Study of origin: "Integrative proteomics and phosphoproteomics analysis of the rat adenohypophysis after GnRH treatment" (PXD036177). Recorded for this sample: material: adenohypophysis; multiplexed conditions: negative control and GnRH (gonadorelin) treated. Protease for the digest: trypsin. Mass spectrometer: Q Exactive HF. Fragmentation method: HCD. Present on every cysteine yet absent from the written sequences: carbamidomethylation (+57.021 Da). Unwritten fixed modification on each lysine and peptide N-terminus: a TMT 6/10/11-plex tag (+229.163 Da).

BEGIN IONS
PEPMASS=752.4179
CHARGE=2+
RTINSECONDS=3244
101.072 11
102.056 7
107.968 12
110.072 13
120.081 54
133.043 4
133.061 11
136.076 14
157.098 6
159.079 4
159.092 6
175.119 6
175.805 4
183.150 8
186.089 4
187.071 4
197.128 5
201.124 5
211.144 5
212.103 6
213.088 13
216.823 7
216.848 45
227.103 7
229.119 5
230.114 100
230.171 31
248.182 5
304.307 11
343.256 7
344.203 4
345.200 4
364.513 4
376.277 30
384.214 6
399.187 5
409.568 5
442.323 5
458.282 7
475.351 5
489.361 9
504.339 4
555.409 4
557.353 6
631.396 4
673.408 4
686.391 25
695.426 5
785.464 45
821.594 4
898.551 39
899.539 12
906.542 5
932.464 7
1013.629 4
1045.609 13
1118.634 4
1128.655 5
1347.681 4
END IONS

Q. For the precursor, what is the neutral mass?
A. The m/z less the proton mass (1.00728), all multiplied by 2, is 1502.821 Da.

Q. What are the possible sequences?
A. DIVEVLFTQPN
Confidence in the match: 99%

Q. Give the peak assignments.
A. 133.061 y1 +N; 230.114 y2 +P; 345.200 b1 +D; 458.282 b2 +I; 557.353 b3 +V; 686.391 b4 +E; 785.464 b5 +V; 898.551 b6 +L; 1045.609 b7 +F; 212.103 y2-H2O; 213.088 y2-NH3; 1128.655 b8-H2O; 201.124 internal-VE-CO; 229.119 internal-VE; 101.072 imm Q; 102.056 imm E; 120.081 imm F; 230.171 tag ion